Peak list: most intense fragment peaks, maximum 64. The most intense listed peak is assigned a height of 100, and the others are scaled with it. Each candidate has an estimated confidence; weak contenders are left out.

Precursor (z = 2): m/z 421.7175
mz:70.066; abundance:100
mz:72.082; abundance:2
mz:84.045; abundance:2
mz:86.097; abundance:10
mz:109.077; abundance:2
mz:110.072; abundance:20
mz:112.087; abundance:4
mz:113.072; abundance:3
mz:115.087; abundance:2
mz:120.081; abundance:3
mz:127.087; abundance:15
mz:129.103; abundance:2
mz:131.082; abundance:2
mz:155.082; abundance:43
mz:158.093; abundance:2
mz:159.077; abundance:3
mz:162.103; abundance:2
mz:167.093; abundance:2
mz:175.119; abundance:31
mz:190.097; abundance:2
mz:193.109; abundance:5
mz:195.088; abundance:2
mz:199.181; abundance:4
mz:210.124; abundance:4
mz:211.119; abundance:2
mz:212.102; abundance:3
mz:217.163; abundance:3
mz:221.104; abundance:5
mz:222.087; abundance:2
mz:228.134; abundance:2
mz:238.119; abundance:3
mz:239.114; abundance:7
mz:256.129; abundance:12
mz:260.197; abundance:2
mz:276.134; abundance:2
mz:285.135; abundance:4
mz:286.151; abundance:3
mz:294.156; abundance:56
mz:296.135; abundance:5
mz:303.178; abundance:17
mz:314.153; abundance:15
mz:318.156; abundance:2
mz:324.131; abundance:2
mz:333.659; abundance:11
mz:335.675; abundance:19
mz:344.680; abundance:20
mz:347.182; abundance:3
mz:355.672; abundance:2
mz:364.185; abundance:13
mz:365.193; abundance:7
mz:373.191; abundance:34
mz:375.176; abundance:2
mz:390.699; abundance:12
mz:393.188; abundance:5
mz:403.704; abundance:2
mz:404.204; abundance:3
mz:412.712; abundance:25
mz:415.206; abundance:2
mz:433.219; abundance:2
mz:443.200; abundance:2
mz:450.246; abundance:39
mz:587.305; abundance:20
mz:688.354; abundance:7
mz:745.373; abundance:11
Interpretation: PGTHFQR
Match confidence: 99%
Modifications: none
Elemental formula: C37H55N13O10
Error: +1.1 ppm
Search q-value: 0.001
From protein: 2-oxoglutarate dehydrogenase complex component E1 (Ogdh, Q60597)
Protein positions: 877-883
Species: Mus musculus
Neutral mass: 841.420 Da
Peptide ends: one end was not made by the enzyme
Residues the ladder does not order: none
What each peak is: P immonium 70.066 | y4(2+) 294.156 | b2 155.082 | y3 450.246 | y6(2+) 373.191 | y1 175.119 | precursor-H2O(2+) 412.712 | H immonium 110.072 | y5(2+) 344.680 | y4 587.305 | y5-H2O(2+) 335.675 | y2 303.178 | a2 127.087 | y6-H2O(2+) 364.185 | b3 256.129 | y6 745.373 | int. TH 239.114 | a4 365.193 | y5 688.354 | b4 393.188 | int. GTH 296.135 | int. TH-H2O 221.104 | R-NH3 immonium 112.087 | int. HF 285.135 | F immonium 120.081 | int. GT 159.077 | y2-NH3 286.151 | b3-H2O 238.119 | y1-NH3 158.093 | a3 228.134 | b4-H2O 375.176 | int. TH-CO 211.119 | int. FQ 276.134 | y3-NH3 433.219 | Q-NH3 immonium 84.045 | int. GT-CO 131.082

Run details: The biological material was derived from Mus musculus. Sample details: strain: NRAS-mutated mouse melanoma cells; material: cultured melanoma cells; medium: HAM F-12 with 10% fetal bovine serum; extract: anti-ARAF immunoprecipitation, on-bead tryptic digest. Peptides were produced with trypsin as the protease. For these measurements the instrument was Q Exactive HF-X and fragmentation was done by HCD.